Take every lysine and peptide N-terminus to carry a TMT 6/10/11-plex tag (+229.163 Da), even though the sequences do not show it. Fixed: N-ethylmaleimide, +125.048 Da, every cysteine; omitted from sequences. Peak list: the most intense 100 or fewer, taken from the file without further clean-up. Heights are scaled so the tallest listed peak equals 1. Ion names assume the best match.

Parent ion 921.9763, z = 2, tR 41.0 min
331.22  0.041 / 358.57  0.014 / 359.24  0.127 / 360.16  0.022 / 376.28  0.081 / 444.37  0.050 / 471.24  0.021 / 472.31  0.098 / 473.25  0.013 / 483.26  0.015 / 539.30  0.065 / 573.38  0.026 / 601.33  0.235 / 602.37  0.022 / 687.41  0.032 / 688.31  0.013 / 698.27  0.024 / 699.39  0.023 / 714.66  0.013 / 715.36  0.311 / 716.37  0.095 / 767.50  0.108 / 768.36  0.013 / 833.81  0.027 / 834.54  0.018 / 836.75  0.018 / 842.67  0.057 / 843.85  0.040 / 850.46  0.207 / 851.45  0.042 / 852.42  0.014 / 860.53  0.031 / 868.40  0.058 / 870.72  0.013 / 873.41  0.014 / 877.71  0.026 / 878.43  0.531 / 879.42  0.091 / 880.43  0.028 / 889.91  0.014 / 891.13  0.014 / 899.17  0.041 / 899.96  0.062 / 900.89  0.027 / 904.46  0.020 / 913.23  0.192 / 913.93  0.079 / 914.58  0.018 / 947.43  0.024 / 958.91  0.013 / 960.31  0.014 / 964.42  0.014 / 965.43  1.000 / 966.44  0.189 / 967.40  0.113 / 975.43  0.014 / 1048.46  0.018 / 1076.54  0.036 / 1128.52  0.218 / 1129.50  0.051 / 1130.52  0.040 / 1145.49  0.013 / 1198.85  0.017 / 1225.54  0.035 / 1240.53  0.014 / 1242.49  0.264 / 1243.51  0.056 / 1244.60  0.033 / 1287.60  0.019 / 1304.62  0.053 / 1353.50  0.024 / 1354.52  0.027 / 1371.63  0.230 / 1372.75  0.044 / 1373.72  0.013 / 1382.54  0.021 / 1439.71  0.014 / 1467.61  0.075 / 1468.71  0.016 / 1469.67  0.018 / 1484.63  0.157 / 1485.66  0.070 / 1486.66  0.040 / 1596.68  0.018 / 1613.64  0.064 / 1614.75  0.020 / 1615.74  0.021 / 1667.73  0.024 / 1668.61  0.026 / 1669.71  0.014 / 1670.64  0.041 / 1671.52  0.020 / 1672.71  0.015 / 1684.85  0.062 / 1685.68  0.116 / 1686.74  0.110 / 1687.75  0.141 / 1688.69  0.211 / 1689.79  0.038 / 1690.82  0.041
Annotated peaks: 376.28 [y(1)]; 539.30 [y(2)]; 767.50 [y(3)]; 868.40 [y(4)]; 965.43 [y(5)]; 1128.52 [y(6)]; 1242.49 [y(7)]; 1371.63 [y(8)]; 1484.63 [y(9)]; 359.24 [b(1)]; 472.31 [b(2)]; 601.33 [b(3)]; 715.36 [b(4)]; 878.43 [b(5)]; 975.43 [b(6)]; 1076.54 [b(7)]; 1304.62 [b(8)]; 1467.61 [b(9)]; 947.43 [y(5)-H2O]; 1225.54 [y(7)-NH3]; 1354.52 [y(8)-NH3]; 698.27 [b(4)-NH3]; 860.53 [b(5)-H2O]; 331.22 [a(1)]; 444.37 [a(2)]; 573.38 [a(3)]; 687.41 [a(4)]; 850.46 [y(4)-H2O or a(5)]; 913.23 [precursor-H2O++]; 360.16 [b(1) M+1]; 473.25 [b(2) M+1]; 602.37 [b(3) M+1]; 716.37 [b(4) M+1]; 768.36 [y(3) M+1]; 879.42 [b(5) M+1]; 966.44 [y(5) M+1]; 1129.50 [y(6) M+1]; 1243.51 [y(7) M+1]; 1372.75 [y(8) M+1]; 1468.71 [b(9) M+1]; 1485.66 [y(9) M+1]
ID: EIENYPTCYK (0.99)
Modifications: only the fixed ones
Calculated mass: 1841.9275 Da
Error: +5.7 ppm
Matched intensity: 71%
Source protein: Gamma-soluble NSF attachment protein (Napg, Q9CWZ7)
Protein positions: 186-195
Precursor neutral mass: 1841.938 Da
Residues the ladder does not order: none

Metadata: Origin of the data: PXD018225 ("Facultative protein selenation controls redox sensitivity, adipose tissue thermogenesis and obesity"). The sample was sourced from Mus musculus. Enzyme used for proteolysis: trypsin. Spectra were recorded on LTQ Orbitrap Velos using CID fragmentation. The fragment scans are low resolution (about ±0.5 m/z).